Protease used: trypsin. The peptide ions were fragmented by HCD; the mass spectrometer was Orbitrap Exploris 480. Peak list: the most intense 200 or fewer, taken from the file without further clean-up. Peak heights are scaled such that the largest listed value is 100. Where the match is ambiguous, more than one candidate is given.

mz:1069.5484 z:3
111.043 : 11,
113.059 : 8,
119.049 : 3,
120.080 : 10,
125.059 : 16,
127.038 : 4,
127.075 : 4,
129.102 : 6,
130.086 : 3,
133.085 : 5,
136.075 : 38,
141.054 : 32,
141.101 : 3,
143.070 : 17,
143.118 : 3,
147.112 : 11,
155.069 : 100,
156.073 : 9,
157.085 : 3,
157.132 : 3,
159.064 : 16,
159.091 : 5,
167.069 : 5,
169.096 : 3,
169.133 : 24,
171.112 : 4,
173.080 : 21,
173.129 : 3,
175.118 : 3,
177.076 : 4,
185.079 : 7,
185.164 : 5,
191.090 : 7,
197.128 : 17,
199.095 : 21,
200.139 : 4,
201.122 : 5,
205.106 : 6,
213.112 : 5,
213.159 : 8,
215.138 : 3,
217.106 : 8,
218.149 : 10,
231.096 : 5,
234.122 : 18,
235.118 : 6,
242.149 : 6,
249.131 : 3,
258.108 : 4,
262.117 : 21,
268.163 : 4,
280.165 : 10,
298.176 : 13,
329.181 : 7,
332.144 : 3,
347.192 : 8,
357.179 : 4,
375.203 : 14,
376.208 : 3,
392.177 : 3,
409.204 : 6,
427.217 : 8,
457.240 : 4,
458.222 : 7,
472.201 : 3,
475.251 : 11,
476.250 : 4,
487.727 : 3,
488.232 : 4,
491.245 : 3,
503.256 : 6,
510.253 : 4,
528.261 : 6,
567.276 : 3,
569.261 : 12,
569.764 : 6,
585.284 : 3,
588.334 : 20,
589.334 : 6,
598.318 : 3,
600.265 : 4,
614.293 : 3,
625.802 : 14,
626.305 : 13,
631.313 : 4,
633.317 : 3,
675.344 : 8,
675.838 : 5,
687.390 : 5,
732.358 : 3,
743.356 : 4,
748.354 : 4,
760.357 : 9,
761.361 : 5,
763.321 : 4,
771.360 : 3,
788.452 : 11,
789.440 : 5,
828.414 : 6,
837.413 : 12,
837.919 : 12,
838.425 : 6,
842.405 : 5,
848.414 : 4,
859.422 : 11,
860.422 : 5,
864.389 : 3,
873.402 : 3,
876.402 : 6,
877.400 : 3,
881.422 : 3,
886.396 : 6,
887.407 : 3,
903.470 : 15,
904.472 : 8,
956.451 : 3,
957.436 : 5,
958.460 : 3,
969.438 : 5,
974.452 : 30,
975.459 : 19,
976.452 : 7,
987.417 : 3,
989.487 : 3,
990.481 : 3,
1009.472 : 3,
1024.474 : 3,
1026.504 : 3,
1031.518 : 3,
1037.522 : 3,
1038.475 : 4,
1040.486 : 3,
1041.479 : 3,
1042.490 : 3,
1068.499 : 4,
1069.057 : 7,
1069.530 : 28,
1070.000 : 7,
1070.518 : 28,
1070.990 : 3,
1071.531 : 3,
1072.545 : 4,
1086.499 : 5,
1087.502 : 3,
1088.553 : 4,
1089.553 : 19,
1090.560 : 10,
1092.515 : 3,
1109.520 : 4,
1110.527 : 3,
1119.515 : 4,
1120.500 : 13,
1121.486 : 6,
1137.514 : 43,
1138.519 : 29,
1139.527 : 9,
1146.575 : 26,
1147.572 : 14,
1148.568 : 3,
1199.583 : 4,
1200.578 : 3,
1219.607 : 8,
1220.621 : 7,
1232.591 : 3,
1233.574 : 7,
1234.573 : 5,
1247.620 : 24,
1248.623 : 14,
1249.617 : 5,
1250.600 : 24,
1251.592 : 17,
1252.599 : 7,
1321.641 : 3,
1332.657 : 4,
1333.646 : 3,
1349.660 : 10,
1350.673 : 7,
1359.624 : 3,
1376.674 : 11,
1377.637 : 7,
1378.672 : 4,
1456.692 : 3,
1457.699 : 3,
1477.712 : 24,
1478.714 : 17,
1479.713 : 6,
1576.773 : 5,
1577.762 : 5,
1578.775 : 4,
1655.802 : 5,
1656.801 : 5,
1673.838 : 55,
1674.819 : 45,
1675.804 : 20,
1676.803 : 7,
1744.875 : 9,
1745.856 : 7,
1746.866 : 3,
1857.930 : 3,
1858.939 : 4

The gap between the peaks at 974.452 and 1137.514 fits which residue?
The match is tyrosine (Y): gap 163.062, residue mass 163.063.

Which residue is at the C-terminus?
Lysine (K).

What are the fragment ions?
120.080  F immonium
129.102  y1-H2O
130.086  y1-NH3
136.075  Y immonium
141.101  int AP-CO
147.112  y1
159.091  W immonium
169.096  int AP
169.133  int PV-CO
185.164  int IV-CO
197.128  int PV
200.139  y2-H2O
201.122  y2-NH3
213.159  int IV
218.149  y2
231.096  int TE
234.122  a2
242.149  int IQ
258.108  int QE
262.117  b2
268.163  int APV
280.165  int PVT-H2O
298.176  int PVT
329.181  y3-H2O
332.144  int TET
347.192  y3
375.203  b3
376.208  b3 M+1
392.177  int DYI
427.217  int PVTE
457.240  y4-H2O
458.222  y4-NH3
472.201  int QEVD
475.251  y4
476.250  y4 M+1
491.245  int VDYI
503.256  b4
528.261  int PVTET
585.284  int PVTETG
588.334  y5
589.334  y5 M+1
614.293  b5-NH3
631.313  b5
687.390  y6
760.357  b6
761.361  b6 M+1
788.452  y7
828.414  y15-H2O++
837.413  y15++
837.919  y15++ M+1
838.425  y15++ M+2
842.405  b7-NH3
859.422  b7
860.422  b7 M+1
903.470  y8
904.472  y8 M+1
956.451  b8-H2O
957.436  b8-NH3
974.452  b8
975.459  b8 M+1
1072.545  y9-NH3
1089.553  y9
1090.560  y9 M+1
1109.520  a9
1110.527  a9 M+1
1119.515  b9-H2O
1120.500  b9-NH3
1137.514  b9
1138.519  b9 M+1
1139.527  b9 M+2
1146.575  y10
1147.572  y10 M+1
1148.568  y10 M+2
1232.591  b10-H2O
1233.574  b10-NH3
1234.573  b10-NH3 M+1
1247.620  y11
1248.623  y11 M+1
1249.617  y11 M+2
1250.600  b10
1332.657  b11-NH3
1349.660  b11
1350.673  b11 M+1
1359.624  y12-NH3
1376.674  y12
1477.712  y13
1478.714  y13 M+1
1479.713  y13 M+2
1576.773  y14
1655.802  y15-H2O
1656.801  y15-H2O M+1
1673.838  y15
1744.875  y16
1857.930  y17
1858.939  y17 M+1

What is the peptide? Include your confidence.
NFIQQEVDYIVLAPVTETGWDTVLQEAK
Est. probability: 0.99

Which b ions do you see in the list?
b2, b3, b4, b5, b6, b7, b8, b9, b10 and b11.

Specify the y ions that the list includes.
y1, y2, y3, y4, y5, y6, y7, y8, y9, y10, y11, y12, y13, y14, y15, y16 and y17.

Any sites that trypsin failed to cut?
None present.

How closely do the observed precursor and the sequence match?
Against the calculated m/z of 1069.5467, the error is +1.6 ppm.